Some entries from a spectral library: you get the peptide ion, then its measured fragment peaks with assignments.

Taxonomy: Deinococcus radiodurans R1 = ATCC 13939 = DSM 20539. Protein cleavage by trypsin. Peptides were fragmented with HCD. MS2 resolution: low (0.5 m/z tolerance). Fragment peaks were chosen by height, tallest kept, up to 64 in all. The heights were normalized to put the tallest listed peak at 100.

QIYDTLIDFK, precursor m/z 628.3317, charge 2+
- 115.18; 26
- 120.19; 52 imm. F
- 129.21; 61 y1-H2O
- 130.09; 37
- 136.12; 100 imm. Y
- 143.25; 27
- 147.16; 32 y1
- 157.08; 20
- 159.21; 24
- 169.08; 28
- 171.33; 23
- 175.07; 26
- 196.23; 34
- 197.25; 52
- 200.19; 27
- 201.15; 24
- 214.19; 81 a2
- 215.17; 22
- 224.30; 21 b2-H2O
- 231.15; 22
- 239.50; 19
- 242.11; 33 b2
- 263.08; 19
- 277.19; 21 y2-NH3
- 279.19; 32
- 294.26; 100 y2
- 300.26; 21
- 310.53; 19
- 312.27; 23
- 320.13; 21
- 325.28; 29
- 326.16; 28
- 330.31; 20
- 366.49; 21
- 371.10; 71
- 372.10; 40
- 382.28; 27
- 399.19; 19
- 409.30; 56 y3
- 426.16; 24
- 431.22; 20
- 440.14; 30
- 449.98; 23
- 451.17; 19
- 461.18; 22
- 470.37; 21
- 522.44; 28 y4
- 535.00; 20
- 562.22; 22
- 574.43; 29
- 586.41; 20
- 592.44; 21
- 604.20; 20
- 610.42; 77
- 626.00; 25
- 662.44; 22
- 733.47; 27
- 736.47; 30 y6
- 805.57; 26
- 833.54; 21 y7-H2O
- 851.58; 79 y7
- 944.68; 31
- 1014.79; 69 y8
- 1015.75; 39 y8 iso1
Confidence: near certain